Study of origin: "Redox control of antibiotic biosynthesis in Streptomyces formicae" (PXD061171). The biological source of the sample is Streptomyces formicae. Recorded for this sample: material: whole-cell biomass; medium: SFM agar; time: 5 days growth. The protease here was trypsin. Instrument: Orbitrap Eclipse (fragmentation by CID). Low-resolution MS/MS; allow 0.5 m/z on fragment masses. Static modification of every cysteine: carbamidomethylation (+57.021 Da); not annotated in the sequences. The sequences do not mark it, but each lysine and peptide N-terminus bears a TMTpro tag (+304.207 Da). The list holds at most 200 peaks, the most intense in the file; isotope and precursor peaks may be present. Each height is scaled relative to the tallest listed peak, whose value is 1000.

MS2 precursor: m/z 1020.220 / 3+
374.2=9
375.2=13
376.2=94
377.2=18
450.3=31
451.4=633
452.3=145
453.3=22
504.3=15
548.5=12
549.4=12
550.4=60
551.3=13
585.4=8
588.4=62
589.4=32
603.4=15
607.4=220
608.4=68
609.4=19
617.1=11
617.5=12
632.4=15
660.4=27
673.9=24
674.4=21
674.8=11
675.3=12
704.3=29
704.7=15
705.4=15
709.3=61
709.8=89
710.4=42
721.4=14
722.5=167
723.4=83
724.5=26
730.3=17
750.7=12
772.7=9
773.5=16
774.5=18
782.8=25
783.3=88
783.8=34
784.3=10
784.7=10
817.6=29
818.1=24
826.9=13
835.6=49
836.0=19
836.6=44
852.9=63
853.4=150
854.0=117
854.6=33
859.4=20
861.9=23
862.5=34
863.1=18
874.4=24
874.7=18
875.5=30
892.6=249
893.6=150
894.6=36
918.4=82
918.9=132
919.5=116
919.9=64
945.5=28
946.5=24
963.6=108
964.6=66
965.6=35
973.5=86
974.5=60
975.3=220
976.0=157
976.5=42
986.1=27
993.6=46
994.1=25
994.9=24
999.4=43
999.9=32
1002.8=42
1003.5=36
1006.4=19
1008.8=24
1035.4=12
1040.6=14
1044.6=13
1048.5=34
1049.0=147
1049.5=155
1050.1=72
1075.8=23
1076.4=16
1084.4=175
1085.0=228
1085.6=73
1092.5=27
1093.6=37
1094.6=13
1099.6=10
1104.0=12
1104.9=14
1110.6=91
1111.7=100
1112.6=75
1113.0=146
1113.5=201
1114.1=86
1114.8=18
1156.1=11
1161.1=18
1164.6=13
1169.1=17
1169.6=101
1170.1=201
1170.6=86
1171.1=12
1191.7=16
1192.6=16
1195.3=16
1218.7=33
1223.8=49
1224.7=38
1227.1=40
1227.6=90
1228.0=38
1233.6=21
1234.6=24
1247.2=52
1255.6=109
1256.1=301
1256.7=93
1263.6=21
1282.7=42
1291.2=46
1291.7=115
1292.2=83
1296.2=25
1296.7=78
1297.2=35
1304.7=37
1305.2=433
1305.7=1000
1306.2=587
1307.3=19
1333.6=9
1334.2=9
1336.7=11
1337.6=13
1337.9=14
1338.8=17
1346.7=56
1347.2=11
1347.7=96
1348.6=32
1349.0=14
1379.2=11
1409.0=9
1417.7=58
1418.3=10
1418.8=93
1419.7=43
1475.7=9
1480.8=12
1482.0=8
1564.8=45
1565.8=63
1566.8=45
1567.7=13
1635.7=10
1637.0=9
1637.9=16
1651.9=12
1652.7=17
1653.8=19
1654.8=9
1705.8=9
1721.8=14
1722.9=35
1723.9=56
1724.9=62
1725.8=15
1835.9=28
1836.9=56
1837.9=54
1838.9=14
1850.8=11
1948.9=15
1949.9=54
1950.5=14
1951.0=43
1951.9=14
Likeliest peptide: APDPSSNPYLAFSALLM[+15.9949]AGLDGVK
Assignment confidence: confident, 99%
Could also be: none
Modifications: oxidation on M17; Theoretical neutral mass: 3057.6342 Da; Explained intensity: 34%; Backbone bonds with an ion: 17 of 23; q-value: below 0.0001; Precursor neutral mass: 3057.638 Da
Annotated peaks: b1 at 376.2, b1 13C at 377.2, y1 at 451.4, y1 13C at 452.3, y2 at 550.4, y2 13C at 551.3, b3 at 588.4, y3 at 607.4, y3 13C at 608.4, y4 at 722.5, y4 13C at 723.4, b12²⁺ at 783.3, y5 at 835.6, b14²⁺ at 861.9, y6-NH3 at 875.5, y6 at 892.6, y6 13C at 893.6, b15²⁺ at 918.9, y7 at 963.6, y7 13C at 964.6, b7 at 973.5, b7 13C at 974.5, b16²⁺ at 975.3, b17²⁺ at 1049.0, b18²⁺ at 1084.4, y8 at 1110.6, b19²⁺ at 1113.0, b20²⁺ at 1169.6, y9 at 1223.8, y9 13C at 1224.7, y21-NH3²⁺ or y21-H2O²⁺ at 1227.6, b9 at 1233.6, b22²⁺ at 1255.6, b23²⁺ at 1304.7, b10 at 1346.7, b11 at 1417.7, b12 at 1564.8, b14 at 1722.9, b15 at 1835.9